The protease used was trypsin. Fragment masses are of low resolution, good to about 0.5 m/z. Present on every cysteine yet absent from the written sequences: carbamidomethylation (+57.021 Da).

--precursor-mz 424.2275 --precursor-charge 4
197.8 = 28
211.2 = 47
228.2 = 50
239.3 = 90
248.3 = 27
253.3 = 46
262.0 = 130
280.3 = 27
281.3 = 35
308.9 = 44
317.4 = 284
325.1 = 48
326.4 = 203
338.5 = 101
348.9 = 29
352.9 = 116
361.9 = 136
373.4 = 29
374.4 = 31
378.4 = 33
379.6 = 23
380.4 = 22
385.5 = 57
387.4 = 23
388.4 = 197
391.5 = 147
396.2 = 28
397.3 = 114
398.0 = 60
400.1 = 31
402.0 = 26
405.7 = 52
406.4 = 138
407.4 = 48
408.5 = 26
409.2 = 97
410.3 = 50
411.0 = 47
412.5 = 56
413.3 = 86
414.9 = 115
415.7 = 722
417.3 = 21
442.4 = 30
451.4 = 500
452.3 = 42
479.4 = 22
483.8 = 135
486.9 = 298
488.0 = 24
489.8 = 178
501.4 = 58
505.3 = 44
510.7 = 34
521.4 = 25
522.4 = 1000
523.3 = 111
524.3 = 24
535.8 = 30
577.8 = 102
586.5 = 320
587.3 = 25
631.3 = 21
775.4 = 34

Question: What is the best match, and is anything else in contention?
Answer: ARPPTQAAPESSKPEK
Estimated confidence: 99%

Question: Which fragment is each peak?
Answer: 522.4 -> y10^2, 451.4 -> y8^2, 586.5 -> y11^2, 486.9 -> y9^2, 326.4 -> b6^2, 388.4 -> b8-H2O^2, 489.8 -> y14^3, 391.5 -> y11^3, 361.9 -> b7^2, 262.0 -> b5^2, 397.3 -> b8^2, 338.5 -> y6^2, 228.2 -> b2, 505.3 -> b5-H2O

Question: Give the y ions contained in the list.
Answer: y6, y8, y9, y10, y11 and y14.

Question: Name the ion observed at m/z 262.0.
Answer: The identity of the m/z 262.0 peak is b5^2: the first 5 residues (ARPPT), charge 2+.

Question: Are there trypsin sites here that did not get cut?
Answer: Zero missed sites.